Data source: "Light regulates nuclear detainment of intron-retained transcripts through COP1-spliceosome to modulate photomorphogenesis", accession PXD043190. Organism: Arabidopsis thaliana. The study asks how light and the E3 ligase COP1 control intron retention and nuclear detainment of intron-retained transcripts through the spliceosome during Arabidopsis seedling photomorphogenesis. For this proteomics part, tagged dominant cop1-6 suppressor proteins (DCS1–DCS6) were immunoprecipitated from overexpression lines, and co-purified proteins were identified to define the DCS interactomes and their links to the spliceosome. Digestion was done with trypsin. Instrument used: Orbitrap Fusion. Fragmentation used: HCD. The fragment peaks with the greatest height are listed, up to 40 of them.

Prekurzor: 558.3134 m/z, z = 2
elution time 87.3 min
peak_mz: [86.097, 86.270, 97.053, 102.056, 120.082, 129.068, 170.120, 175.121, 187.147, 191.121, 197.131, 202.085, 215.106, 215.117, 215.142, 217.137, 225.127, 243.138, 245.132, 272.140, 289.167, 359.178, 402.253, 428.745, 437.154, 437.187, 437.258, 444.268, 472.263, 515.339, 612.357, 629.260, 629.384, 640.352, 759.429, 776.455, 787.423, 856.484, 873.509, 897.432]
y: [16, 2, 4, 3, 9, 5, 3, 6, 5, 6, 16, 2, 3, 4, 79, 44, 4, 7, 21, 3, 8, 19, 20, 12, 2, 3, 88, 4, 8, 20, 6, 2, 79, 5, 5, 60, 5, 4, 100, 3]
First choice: EIPFNLINR
Confidence: secure
Competing matches: none found
Calculated monoisotopic mass: 1114.6135 Da | Precursor error: -1.1 ppm | Explained intensity: 89% | Source protein: (thale cress) hypothetical protein (At2g30710, A0A178VNP5) | Neutral mass: 1114.612 Da | Residues whose order the peaks leave open: E1-I2
Labelled peaks:
* 86.097 = imm(L/I)
* 102.056 = a1
* 120.082 = imm(F)
* 175.121 = y1
* 215.142 = a2
* 217.137 = int(PF-CO)
* 225.127 = b2-H2O
* 243.138 = b2
* 245.132 = int(PF)
* 272.140 = y2-NH3
* 289.167 = y2
* 359.178 = int(PFN)
* 402.253 = y3
* 428.745 = y7-NH3²⁺
* 437.258 = y7²⁺
* 472.263 = int(IPFN)
* 515.339 = y4
* 612.357 = y5-NH3
* 629.384 = y5
* 759.429 = y6-NH3
* 776.455 = y6
* 856.484 = y7-NH3
* 873.509 = y7